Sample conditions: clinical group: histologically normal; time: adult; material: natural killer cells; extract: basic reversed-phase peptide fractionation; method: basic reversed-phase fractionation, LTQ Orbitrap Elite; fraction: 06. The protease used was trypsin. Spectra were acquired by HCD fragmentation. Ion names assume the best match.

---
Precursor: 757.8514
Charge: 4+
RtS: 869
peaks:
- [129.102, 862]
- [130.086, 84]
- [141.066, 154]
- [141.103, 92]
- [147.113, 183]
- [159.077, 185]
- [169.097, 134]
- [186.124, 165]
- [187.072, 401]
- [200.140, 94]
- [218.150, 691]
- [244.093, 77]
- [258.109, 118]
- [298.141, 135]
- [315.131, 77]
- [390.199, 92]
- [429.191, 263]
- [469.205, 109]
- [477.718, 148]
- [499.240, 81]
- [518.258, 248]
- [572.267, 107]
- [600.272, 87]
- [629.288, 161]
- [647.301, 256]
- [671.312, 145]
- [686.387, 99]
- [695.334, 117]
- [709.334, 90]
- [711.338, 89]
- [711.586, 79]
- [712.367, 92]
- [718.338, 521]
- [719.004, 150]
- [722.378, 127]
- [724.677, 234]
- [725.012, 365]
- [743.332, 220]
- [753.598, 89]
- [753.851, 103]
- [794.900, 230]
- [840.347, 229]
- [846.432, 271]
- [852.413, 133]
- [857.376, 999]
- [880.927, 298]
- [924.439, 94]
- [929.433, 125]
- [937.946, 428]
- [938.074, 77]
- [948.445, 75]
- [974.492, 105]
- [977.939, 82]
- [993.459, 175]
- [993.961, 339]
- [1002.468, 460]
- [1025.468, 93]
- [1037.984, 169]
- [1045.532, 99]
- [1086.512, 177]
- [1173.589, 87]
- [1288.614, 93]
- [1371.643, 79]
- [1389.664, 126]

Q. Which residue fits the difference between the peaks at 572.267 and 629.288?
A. Peak-to-peak difference 57.021; matches glycine (G), residue mass 57.021.

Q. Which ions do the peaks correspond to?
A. y1 +K (147.113) | y2 +A (218.150) | y4 +GD (390.199) | y6 +GA (518.258) | y7 +E (647.301) | y8 +A (718.338) | y9 +K (846.432) | y10 +Q (974.492) | y11 +A (1045.532) | y12 +Q (1173.589) | y13 +D (1288.614) | y14 +T (1389.664) | y14(2+) (695.334) | y16(2+) +AK (794.900) | y17(2+) +D (852.413) | y18(2+) +G (880.927) | y19(2+) +N (937.946) | y20(2+) +E (1002.468) | y21(2+) +A (1037.984) | y22(2+) +P (1086.512) | y22(3+) (724.677) | y28(3+) (924.439) | y29(4+) +A (711.338) | b2 +AD (187.072) | b3 +A (258.109) | b4 +G (315.131) | b6 +KE (572.267) | b7 +G (629.288) | b8 +N (743.332) | b9 +N (857.376) | b9(2+) (429.191) | b10(2+) +P (477.718) | b11 +A (1025.468) | y1-18 (129.102) | y1-17 (130.086) | y2-18 (200.140) | y14-18 (1371.643) | y19-17(2+) (929.433) | y20-18(2+) (993.459) | y20-17(2+) (993.961) | b9-17 (840.347) | b10-17(2+) (469.205) | a2 (159.077) | p-17(4+) (753.598) | PA-28 internal (141.103) | PA internal (169.097) | GK internal (186.124) | EN internal (244.093) | PAE internal (298.141) | y29(4+) 13C (711.586) | y22(3+) 13C (725.012) | p-17(4+) 13C (753.851)

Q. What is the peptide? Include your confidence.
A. ADAGKEGNNPAENGDAKTDQAQKAEGAGDAK 0.99